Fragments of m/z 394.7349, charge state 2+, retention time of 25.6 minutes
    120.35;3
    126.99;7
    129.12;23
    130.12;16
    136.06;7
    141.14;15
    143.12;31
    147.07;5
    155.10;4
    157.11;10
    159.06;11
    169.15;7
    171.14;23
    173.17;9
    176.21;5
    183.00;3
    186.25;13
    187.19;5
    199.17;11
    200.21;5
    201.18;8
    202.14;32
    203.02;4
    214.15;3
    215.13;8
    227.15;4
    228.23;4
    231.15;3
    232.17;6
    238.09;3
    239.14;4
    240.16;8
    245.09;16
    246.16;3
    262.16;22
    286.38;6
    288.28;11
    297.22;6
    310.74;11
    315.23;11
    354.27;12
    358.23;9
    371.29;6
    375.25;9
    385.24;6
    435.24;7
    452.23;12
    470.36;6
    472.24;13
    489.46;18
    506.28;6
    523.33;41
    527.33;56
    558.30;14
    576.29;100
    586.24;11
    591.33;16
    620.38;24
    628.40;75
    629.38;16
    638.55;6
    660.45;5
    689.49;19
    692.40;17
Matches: {"VLSNLSR": "75%"}
Neutral mass: 787.455 Da
Identified fragments:
y1-H2O	157.11
y4 2+ or y2-NH3	245.09
y2	262.16
y3-NH3	358.23
y3	375.25
y4-NH3	472.24
b5	527.33
y5-H2O	558.30
y5	576.29
y6	689.49

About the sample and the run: The biological material was derived from Mycolicibacterium smegmatis. Sample details: material: whole cells; medium: Middlebrook 7H9; time: mid-exponential phase (OD600 0.8); genotype: wild type. Enzyme used for proteolysis: trypsin. Instrument of acquisition: Orbitrap Fusion. Expect fragment mass errors of up to 0.5 m/z.